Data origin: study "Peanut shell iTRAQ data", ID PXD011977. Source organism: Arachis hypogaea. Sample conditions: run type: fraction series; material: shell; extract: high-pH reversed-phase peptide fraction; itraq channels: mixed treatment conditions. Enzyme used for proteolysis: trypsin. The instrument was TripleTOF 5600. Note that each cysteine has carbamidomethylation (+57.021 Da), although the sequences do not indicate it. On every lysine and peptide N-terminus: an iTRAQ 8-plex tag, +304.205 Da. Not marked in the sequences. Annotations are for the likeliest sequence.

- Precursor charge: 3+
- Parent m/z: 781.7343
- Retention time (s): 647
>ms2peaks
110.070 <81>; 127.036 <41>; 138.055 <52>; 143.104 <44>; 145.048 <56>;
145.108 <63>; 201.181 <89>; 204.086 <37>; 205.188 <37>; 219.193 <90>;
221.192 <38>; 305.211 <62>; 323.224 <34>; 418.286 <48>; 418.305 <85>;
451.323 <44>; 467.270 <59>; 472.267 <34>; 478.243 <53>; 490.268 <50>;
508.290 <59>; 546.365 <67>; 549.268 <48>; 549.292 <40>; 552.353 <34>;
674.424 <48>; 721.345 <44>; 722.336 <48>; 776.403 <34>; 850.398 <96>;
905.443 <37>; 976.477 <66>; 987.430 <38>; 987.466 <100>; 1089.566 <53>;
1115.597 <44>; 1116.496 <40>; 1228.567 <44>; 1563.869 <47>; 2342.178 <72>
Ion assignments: 478.243 -> y4, 987.430 -> y9, 1228.567 -> y11, 418.305 -> b1, 546.365 -> b2, 674.424 -> b3, 1115.597 -> b7, 110.070 -> imm. H, 305.211 -> tag ion
Possible identities: {"IQQGQQQIQHEGGEAMTR": "90%"}
Modified residues: only the fixed ones | Elemental formula: C89[13C]7H159N32[15N]O33S | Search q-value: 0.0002 | Protein match: Seed biotin-containing protein SBP65 (Ahy_A08g039893, A0A445BXM6) | Organism: Arachis hypogaea | Order not fixed by the main ion series: G4-Q7, I8-Q9, H10-E14, A15-R18